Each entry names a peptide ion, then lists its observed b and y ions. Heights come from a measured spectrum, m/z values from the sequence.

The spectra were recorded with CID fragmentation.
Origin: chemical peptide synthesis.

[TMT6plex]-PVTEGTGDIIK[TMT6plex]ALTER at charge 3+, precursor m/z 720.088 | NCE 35
304.162 10 = y2
405.209 50 = y3
426.291 140 = b2
473.798 60 = y6 2+
518.293 60 = y4
527.339 100 = b3
530.340 60 = y7 2+
586.882 1000 = y8 2+
589.330 170 = y5
644.395 50 = y9 2+
656.382 250 = b4
672.906 60 = y10 2+
713.403 20 = b5
723.430 10 = y11 2+
751.941 430 = y12 2+
785.466 370 = b11 2+
814.451 60 = b6
816.462 110 = y13 2+
820.985 280 = b12 2+
866.986 380 = y14 2+
871.472 50 = b7
877.527 240 = b13 2+
916.520 140 = y15 2+
928.051 140 = b14 2+
946.588 100 = y6
986.499 710 = b8
992.572 640 = b15 2+
1059.672 50 = y7
1099.583 60 = b9
1172.756 50 = y8
1212.667 30 = b10
1287.783 10 = y9
1344.805 30 = y10
1445.853 10 = y11
1502.874 20 = y12

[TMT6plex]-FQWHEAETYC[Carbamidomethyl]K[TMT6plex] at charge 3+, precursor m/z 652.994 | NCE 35
268.657 21 = y2 2+
350.189 21 = y3 2+
376.276 198 = y1
377.239 73 = b1
400.712 344 = y4 2+
414.721 354 = b4 2+
465.234 125 = y5 2+
479.243 896 = b5 2+
500.752 31 = y6 2+
505.297 62 = b2
514.761 646 = b6 2+
536.306 719 = y2
565.273 146 = y7 2+
579.282 1000 = b7 2+
629.806 531 = b8 2+
633.803 104 = y8 2+
691.377 115 = b3
699.370 510 = y3
711.338 156 = b9 2+
791.353 104 = b10 2+
800.417 469 = y4
828.435 167 = b4
929.460 260 = y5
957.478 52 = b5
1000.497 229 = y6
1028.515 21 = b6
1129.540 73 = y7

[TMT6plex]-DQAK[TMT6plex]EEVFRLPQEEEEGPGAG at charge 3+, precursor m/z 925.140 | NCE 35
301.151 60 = y4
345.197 80 = b1
358.172 60 = y5
451.279 20 = b4 2+
515.800 60 = b5 2+
580.322 100 = b6 2+
629.856 80 = b7 2+
703.390 60 = b8 2+
781.441 360 = b9 2+
837.983 300 = b10 2+
886.509 60 = b11 2+
901.551 40 = b4
936.934 20 = y17 2+
950.538 140 = b12 2+
1002.401 20 = y10
1015.060 280 = b13 2+
1030.593 20 = b5
1079.581 300 = b14 2+
1099.454 80 = y11
1144.102 500 = b15 2+
1159.636 40 = b6
1208.623 920 = b16 2+
1212.538 20 = y12
1215.111 160 = y20 2+
1237.134 1000 = b17 2+
1258.704 20 = b7
1314.171 60 = b19 2+
1515.707 20 = y14

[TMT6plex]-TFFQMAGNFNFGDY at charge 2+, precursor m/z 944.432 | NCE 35
354.130 54 = y3
478.286 135 = b2
501.198 378 = y4
615.241 324 = y5
625.355 270 = b3
753.413 675 = b4
762.309 297 = y6
876.352 135 = y7
884.454 946 = b5
933.374 216 = y8
955.491 1000 = b6
1004.411 432 = y9
1012.512 270 = b7
1126.555 621 = b8
1135.451 270 = y10
1263.510 135 = y11
1273.624 757 = b9
1387.667 405 = b10
1410.578 81 = y12
1534.735 135 = b11

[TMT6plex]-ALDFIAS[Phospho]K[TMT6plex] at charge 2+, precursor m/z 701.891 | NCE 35
301.207 70 = b1
376.276 420 = y1
414.291 90 = b2
529.318 1000 = b3
543.274 220 = y2
614.311 70 = y3
676.387 160 = b4
727.395 30 = y4
789.471 250 = b5
860.508 140 = b6
874.464 320 = y5
989.491 50 = y6
1027.506 20 = b7
1102.575 30 = y7

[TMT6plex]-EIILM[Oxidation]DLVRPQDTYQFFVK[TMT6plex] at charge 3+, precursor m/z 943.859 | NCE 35
359.213 200 = b1
376.276 400 = y1
472.297 200 = b2
585.381 200 = b3
622.413 200 = y3
698.465 200 = b4
829.449 200 = y11 2+
834.963 600 = b12 2+
897.540 400 = y5
935.525 600 = y13 2+
960.527 400 = b6
1104.582 200 = b16 2+
1161.651 1000 = y7
1179.640 200 = y17 2+
1236.182 400 = y18 2+
1501.789 200 = y10

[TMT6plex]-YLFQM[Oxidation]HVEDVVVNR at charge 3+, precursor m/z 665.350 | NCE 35
388.230 71 = y3
487.299 357 = y4
506.318 107 = b2
533.273 393 = b6 2+
533.786 393 = y9 2+
582.807 500 = b7 2+
586.367 500 = y5
607.303 107 = y10 2+
647.329 464 = b8 2+
653.386 250 = b3
701.394 322 = y6
704.842 464 = b9 2+
744.867 71 = y12 2+
754.376 286 = b10 2+
781.445 250 = b4
801.409 71 = y13 2+
803.910 214 = b11 2+
830.437 1000 = y7
853.445 71 = b12 2+
910.466 179 = b13 2+
928.480 250 = b5
929.505 500 = y8
1066.564 107 = y9

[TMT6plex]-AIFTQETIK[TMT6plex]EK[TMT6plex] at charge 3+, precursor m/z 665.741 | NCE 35
301.207 100 = b1
376.276 130 = y1
414.291 100 = b2
431.792 80 = y3 2+
488.334 70 = y4 2+
505.318 90 = y2
538.858 290 = y5 2+
561.360 100 = b3
603.379 60 = y6 2+
717.932 140 = y8 2+
745.953 100 = b9 2+
790.466 50 = b5
791.466 290 = y9 2+
810.474 230 = b10 2+
848.008 280 = y10 2+
862.576 110 = y3
919.509 1000 = b6
975.660 20 = y4
1020.556 40 = b7
1076.708 30 = y5
1133.640 20 = b8
1205.751 10 = y6

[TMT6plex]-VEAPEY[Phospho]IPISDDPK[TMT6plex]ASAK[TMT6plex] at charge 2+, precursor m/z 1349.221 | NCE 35
447.313 10 = y2
458.281 50 = b2
529.318 90 = b3
534.345 20 = y3
605.382 20 = y4
755.414 50 = b5
793.961 20 = y11 2+
962.640 20 = y5
998.443 80 = b6
1036.540 40 = y14 2+
1047.034 20 = b14 2+
1059.693 1000 = y6
1082.553 10 = b15 2+
1085.066 30 = y15 2+
1111.527 240 = b7
1120.584 30 = y16 2+
1161.587 20 = b17 2+
1174.720 230 = y7
1208.580 20 = b8
1289.747 30 = y8
1321.664 110 = b9
1376.779 110 = y9
1523.723 150 = b11
1586.915 190 = y11
1638.750 480 = b12
1700.000 20 = y12
1943.029 10 = y13

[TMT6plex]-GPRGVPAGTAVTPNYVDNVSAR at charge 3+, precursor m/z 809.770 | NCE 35
333.188 30 = y3
432.257 20 = y4
432.766 20 = b7 2+
461.277 20 = b8 2+
462.233 10 = y8 2+
511.801 180 = b9 2+
540.346 20 = b3
546.299 300 = y5
547.319 850 = b10 2+
567.781 380 = y10 2+
597.367 930 = b4
618.304 190 = y11 2+
647.377 930 = b12 2+
661.326 170 = y6
667.839 20 = y12 2+
695.904 20 = b13 2+
696.435 60 = b5
703.357 30 = y13 2+
752.925 90 = b14 2+
753.881 40 = y14 2+
760.395 170 = y7
782.392 150 = y15 2+
793.488 60 = b6
834.457 100 = b15 2+
864.525 30 = b7
866.437 30 = y17 2+
883.991 70 = b16 2+
921.547 30 = b8
923.458 120 = y8
941.505 140 = b17 2+
944.482 10 = y19 2+
998.526 40 = b18 2+
1022.594 50 = b9
1037.501 90 = y9
1048.060 40 = b19 2+
1071.059 10 = y21 2+
1091.576 30 = b20 2+
1093.632 140 = b10
1127.095 40 = b21 2+
1134.554 1000 = y10
1192.700 180 = b11
1235.601 300 = y11
1293.748 220 = b12
1334.670 50 = y12
1405.707 20 = y13

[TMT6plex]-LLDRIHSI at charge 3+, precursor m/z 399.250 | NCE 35
132.102 20 = y1
219.134 100 = y2
313.193 60 = y5 2+
343.254 20 = b1
356.193 420 = y3
364.237 90 = b4 2+
420.779 60 = b5 2+
456.338 20 = b2
489.308 1000 = b6 2+
532.824 860 = b7 2+
571.365 120 = b3